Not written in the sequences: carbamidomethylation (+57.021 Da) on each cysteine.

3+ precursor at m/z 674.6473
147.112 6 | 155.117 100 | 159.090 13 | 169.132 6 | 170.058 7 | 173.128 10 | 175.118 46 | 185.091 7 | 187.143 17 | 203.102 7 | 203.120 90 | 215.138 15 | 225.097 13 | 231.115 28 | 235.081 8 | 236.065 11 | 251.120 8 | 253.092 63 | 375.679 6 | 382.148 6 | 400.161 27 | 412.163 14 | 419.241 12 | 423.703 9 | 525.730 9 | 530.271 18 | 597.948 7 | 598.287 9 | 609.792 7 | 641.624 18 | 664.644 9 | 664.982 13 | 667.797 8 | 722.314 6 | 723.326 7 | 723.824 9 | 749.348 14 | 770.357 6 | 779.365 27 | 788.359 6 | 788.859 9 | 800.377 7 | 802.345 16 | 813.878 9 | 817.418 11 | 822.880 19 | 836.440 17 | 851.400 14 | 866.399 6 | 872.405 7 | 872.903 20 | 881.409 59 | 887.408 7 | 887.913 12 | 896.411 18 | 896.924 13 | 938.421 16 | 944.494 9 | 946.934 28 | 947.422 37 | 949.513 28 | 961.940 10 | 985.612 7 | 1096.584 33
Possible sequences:
1. VMFSPNHVGAPWLEMIR with a calcium ion in place of two protons (+37.947 Da) (unlocalised) - 40%
Precursor neutral mass: 2020.920 Da
Peak labels:
  159.090 immonium W
  175.118 y1
  203.120 a2
  231.115 b2
  419.241 y3
  597.948 y15^3
  598.287 y15^3+i
  641.624 y16^3
  770.357 y13-H2O^2
  779.365 y13^2
  802.345 b14^2
  813.878 y14-H2O^2
  822.880 y14^2
  887.408 y15-H2O^2
  887.913 y15-H2O^2+i
  896.411 y15^2
  961.940 y16^2

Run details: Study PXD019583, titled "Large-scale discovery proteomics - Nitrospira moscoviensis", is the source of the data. In terms of species, the sample is from Nitrospira moscoviensis. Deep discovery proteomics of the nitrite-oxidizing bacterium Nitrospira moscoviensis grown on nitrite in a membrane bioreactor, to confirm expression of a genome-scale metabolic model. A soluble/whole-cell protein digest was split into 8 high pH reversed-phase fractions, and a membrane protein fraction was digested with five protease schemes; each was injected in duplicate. Conditions of this sample: run type: fraction series; strain: M-1; genome: NZ_CP011801.1; material: cells; medium: NOB mineral salts medium with nitrite; setting: membrane bioreactor, steady state; extract: soluble protein fraction, high pH reversed-phase fractionated; fraction: high pH fraction 8. Proteolytic enzyme: trypsin. The peptides were measured on Q Exactive.